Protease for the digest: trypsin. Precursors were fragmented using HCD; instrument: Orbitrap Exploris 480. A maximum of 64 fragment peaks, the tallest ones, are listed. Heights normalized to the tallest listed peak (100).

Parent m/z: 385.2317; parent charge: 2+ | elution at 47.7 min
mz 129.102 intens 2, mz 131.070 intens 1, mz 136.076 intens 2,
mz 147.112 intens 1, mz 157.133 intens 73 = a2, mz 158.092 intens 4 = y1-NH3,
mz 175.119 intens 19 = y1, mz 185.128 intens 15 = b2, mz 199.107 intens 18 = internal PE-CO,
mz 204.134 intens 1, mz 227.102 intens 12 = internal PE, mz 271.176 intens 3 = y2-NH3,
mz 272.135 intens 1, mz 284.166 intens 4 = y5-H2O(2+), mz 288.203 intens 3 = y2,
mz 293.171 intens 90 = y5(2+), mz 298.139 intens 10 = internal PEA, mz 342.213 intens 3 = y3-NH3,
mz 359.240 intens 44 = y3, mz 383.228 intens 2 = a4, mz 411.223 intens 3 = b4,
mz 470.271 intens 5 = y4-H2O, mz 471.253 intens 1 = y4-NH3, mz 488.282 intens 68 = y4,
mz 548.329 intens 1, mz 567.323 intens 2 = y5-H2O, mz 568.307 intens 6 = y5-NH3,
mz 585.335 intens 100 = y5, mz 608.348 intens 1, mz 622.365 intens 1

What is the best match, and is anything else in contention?
ALPEALR
Probability correct: 0.99

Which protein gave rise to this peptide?
Uncharacterized protein (AXG93_399s1250, A0A176WL04), residues 2211 to 2217.

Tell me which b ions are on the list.
b2 and b4.

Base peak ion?
m/z 585.335 is identified as y5, representing the last 5 residues (PEALR), charge 1+.